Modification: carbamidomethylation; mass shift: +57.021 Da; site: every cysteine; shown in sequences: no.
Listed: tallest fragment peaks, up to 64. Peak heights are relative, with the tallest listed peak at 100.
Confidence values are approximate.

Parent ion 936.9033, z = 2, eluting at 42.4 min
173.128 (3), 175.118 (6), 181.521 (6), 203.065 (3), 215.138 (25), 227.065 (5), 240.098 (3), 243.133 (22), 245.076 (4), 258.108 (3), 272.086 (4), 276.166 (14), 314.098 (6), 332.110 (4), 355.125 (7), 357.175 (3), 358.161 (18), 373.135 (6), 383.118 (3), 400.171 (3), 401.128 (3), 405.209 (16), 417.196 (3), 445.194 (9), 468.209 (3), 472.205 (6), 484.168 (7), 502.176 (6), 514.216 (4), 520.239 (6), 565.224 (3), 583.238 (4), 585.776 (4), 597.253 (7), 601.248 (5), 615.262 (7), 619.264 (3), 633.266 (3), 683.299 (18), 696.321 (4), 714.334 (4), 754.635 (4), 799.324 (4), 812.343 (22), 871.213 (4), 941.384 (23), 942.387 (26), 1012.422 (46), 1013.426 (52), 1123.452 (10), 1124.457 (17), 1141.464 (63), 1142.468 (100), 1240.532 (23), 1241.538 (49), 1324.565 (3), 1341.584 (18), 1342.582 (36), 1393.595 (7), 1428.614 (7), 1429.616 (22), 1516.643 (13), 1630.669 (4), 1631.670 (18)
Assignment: IEDSSTVEAEEYDETR
ID confidence: 0.99
Bond coverage: 14 of 15
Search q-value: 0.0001
Protein match: AIG1-type G domain-containing protein (KIW84_014572, A0A9D5GZA4)
Residues: 735-750
Residues whose order the peaks leave open: I1-E2
Ions assigned: 1141.464: y9, 1013.426: y8 isotope, 1012.422: y8, 942.387: y7 isotope, 215.138: a2, 1240.532: y10, 941.384: y7, 812.343: y6, 243.133: b2, 1341.584: y11, 358.161: b3, 683.299: y5, 405.209: y3, 276.166: y2, 1123.452: y9-H2O, 445.194: b4, 615.262: b6-H2O, 1428.614: y12, 175.118: y1, 520.239: y4, 314.098: int EDS-H2O, 227.065: int ED-H2O, 1630.669: y14, 332.110: int EDS, 514.216: b5-H2O, 714.334: b7-H2O, 245.076: int ED, 417.196: a4, 1324.565: y11-NH3, 633.266: b6, 203.065: int DS

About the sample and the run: The specimen is from Lathyrus oleraceus. Peptides were produced with trypsin as the protease. Instrument: Orbitrap Eclipse.